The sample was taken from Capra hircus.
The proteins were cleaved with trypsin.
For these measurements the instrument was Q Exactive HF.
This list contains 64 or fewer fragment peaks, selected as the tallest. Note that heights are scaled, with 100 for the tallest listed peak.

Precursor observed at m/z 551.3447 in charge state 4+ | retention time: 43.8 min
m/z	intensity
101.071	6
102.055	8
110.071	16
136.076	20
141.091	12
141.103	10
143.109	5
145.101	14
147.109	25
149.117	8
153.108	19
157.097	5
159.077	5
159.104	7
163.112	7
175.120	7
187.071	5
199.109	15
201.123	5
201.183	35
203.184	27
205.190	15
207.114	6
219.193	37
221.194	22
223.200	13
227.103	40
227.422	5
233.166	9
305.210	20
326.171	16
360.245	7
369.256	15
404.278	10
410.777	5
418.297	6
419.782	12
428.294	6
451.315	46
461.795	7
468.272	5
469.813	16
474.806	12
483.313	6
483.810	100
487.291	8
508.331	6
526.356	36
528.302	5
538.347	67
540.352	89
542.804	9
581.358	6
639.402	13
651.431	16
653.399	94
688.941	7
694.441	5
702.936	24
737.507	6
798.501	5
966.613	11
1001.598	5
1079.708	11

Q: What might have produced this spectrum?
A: [+304.2054]-K[+304.2054]TQIPEVFLSK[+304.2054], probability 99%

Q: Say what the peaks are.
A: b3^2+ = 483.810, b6^2+ = 653.399, b4^2+ = 540.352, y2 = 538.347, y1 = 451.315, int PE = 227.103, b7^2+ = 702.936, tag ion = 305.210, int PEV = 326.171, y3 = 651.431, b1^2+ = 369.256, int PE-28 = 199.109, b3-18^2+ = 474.806, b2^2+ = 419.782, b3 = 966.613, immonium E = 102.055, immonium Q = 101.071, b1 = 737.507, y4 = 798.501, int LS = 201.123, b2-18^2+ = 410.777

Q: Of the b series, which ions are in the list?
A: b1, b2, b3, b4, b6 and b7.

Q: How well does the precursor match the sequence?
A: Computed m/z 551.3461, giving -2.5 ppm error.

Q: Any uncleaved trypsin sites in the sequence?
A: Missed sites: 1, after K1.